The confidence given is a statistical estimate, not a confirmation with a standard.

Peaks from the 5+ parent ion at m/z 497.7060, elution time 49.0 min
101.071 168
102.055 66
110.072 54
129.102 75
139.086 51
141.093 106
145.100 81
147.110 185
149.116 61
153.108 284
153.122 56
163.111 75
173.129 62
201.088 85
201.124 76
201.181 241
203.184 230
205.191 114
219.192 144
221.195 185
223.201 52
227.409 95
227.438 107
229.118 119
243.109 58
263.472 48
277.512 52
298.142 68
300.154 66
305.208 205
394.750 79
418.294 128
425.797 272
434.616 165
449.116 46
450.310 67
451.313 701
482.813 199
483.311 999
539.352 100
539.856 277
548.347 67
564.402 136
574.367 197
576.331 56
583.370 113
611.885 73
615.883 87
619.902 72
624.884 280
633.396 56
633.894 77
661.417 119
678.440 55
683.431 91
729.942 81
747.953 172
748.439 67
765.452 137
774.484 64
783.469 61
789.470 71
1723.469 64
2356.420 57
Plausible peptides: {"[iTRAQ8plex]-IK[iTRAQ8plex]DLSTVEALQNLK[iTRAQ8plex]": "99%"}
Modified residues: an iTRAQ 8-plex tag on the N-terminus, an iTRAQ 8-plex tag on K2 and an iTRAQ 8-plex tag on K14 | Chemical formula: C90[13C]21H194N27[15N]3O32 | Error: -6.2 ppm | Intensity explained: 54% | Bonds covered: 12 of 13 | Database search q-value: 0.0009 | Measured neutral mass: 2483.494 Da
Peak assignments: immonium Q at 101.07, immonium E at 102.06, internal LS-CO at 173.13, internal EA at 201.09, internal LS at 201.12, internal DL at 229.12, internal QN at 243.11, internal VEA at 300.15, whole tag at 305.21, b1 at 418.29, b2 2+ at 425.80, y1 at 451.31, b3 2+ at 483.31, b4 2+ at 539.86, y2 at 564.40, b5-H2O 2+ at 574.37, b5 2+ at 583.37, b6-H2O 2+ at 624.88, b6 2+ at 633.89, y3-NH3 at 661.42, y3 at 678.44, b7 2+ at 683.43, b8 2+ at 747.95, b9 2+ at 783.47, y4-NH3 at 789.47

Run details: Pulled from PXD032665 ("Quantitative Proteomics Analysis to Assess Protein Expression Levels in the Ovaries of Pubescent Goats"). Sample: Capra hircus. Conditions of this sample: strain: Anhui white goat; material: ovary; itraq mix: prepubertal and pubertal ovaries. Digestion: trypsin. Mass spectrometer used: Q Exactive HF.